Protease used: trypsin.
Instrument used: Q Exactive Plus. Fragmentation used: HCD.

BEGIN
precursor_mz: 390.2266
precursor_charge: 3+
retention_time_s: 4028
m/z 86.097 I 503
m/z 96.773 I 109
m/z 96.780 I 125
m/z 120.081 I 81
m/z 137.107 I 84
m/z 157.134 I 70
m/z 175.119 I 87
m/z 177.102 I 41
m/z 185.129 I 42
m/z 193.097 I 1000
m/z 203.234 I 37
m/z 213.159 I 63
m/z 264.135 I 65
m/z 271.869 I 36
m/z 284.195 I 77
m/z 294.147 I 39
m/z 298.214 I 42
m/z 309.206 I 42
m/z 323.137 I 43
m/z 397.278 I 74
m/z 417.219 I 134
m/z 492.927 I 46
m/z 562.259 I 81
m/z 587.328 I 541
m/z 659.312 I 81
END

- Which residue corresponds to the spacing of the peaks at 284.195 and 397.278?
  The two peaks differ by 113.083; this matches leucine or isoleucine (L/I), residue mass 113.084.

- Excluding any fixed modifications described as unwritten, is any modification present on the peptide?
  No reportable modification.

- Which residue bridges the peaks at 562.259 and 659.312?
  Gap of 97.053 observed, consistent with residue mass 97.053 for proline (P).

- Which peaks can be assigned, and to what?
  175.119 [y1+], 562.259 [y5+], 659.312 [y6+], 213.159 [b2+], 284.195 [b3+], 397.278 [b4+], 298.214 [int LAI], 86.097 [L/I immonium]

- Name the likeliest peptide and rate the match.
  1. VLAIIPSNGER (high)

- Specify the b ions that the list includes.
  b2, b3 and b4.

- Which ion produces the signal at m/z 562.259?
  The signal at m/z 562.259 is annotated y5+: the last 5 residues (SNGER), charge 1+.

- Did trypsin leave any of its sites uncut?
  No missed sites.

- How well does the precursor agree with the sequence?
  From the calculated m/z, 390.2277, an error of -2.7 ppm follows.